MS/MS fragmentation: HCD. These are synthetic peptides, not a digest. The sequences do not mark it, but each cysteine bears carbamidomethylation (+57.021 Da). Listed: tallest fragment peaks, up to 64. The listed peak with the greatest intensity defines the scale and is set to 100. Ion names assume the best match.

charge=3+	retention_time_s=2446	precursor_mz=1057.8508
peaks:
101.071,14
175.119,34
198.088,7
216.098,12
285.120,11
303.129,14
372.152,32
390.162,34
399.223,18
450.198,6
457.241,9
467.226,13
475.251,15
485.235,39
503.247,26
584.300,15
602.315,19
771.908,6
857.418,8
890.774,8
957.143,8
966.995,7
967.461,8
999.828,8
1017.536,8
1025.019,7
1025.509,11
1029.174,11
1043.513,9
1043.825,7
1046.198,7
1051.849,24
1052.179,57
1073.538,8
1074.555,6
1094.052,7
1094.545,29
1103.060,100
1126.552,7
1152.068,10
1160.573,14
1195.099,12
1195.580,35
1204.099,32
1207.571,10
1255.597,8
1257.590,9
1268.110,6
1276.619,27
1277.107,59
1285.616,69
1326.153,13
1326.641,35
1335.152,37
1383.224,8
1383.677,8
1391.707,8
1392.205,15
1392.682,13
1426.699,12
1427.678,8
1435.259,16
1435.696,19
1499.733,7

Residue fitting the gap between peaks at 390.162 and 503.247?
The spacing of 113.085 matches leucine or isoleucine (L/I), whose residue mass is 113.084.

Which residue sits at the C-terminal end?
R, arginine.

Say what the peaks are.
101.071 immonium Q, 175.119 y1, 198.088 SQ-H2O internal, 216.098 SQ internal, 285.120 b3-H2O, 303.129 b3, 372.152 b4-H2O, 390.162 b4, 399.223 y7 2+, 467.226 PGQSP internal, 475.251 a5, 485.235 b5-H2O, 503.247 b5, 584.300 b6-H2O, 602.315 b6, 771.908 y12 2+, 957.143 y24 3+, 966.995 y15 2+, 999.828 y25 3+, 1017.536 y16 2+, 1051.849 precursor-H2O 3+, 1052.179 precursor-NH3 3+, 1074.555 y17 2+, 1094.052 y18-H2O 2+, 1094.545 y18-NH3 2+, 1103.060 y18 2+, 1152.068 y19-NH3 2+, 1160.573 y19 2+, 1195.580 y20-NH3 2+, 1204.099 y20 2+, 1276.619 y21-H2O 2+, 1277.107 y21-NH3 2+, 1285.616 y21 2+, 1326.153 y22-H2O 2+, 1326.641 y22-NH3 2+, 1335.152 y22 2+, 1391.707 y23 2+, 1392.205 y23 2+ 13C, 1426.699 y24-NH3 2+

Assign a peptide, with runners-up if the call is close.
1) SSQSLVYSDGNTYLNWFQQRPGQSPRR - 0.99